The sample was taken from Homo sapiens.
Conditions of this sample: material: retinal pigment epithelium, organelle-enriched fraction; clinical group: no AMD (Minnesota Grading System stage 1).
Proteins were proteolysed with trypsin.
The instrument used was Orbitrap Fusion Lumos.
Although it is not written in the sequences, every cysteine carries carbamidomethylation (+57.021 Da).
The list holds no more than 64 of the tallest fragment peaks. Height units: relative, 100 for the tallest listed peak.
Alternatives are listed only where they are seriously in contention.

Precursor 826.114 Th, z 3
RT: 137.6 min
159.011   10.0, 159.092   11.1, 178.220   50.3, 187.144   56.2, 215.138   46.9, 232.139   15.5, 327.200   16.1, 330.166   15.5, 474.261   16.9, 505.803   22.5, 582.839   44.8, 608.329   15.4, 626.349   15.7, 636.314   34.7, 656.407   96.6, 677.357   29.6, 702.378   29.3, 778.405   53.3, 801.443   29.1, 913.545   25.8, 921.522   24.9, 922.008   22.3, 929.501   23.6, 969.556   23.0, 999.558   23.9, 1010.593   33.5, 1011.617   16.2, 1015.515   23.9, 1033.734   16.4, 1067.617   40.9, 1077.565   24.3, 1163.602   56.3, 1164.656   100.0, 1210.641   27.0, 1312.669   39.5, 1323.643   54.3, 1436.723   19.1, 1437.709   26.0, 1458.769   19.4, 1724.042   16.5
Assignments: 656.407 (y6); 913.545 (y9 +GSL); 1010.593 (y10 +P); 505.803 (y10^2+); 1067.617 (y11 +G); 1164.656 (y12 +P); 582.839 (y12^2+); 626.349 (y13^2+ +S); 636.314 (b6); 1015.515 (b10); 1312.669 (b13 +PLS); 159.092 (imm. W)
Possible identities:
  APSPPWPPQGPLSPGPGSLPLSIAR, 90%
Modifications: none; Molecular formula: C115H178N30O31; Theoretical neutral mass: 2475.3274 Da; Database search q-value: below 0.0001; Order not fixed by the main ion series: A1-W6, P7-G10, P11-L12, G17-L19, P20-R25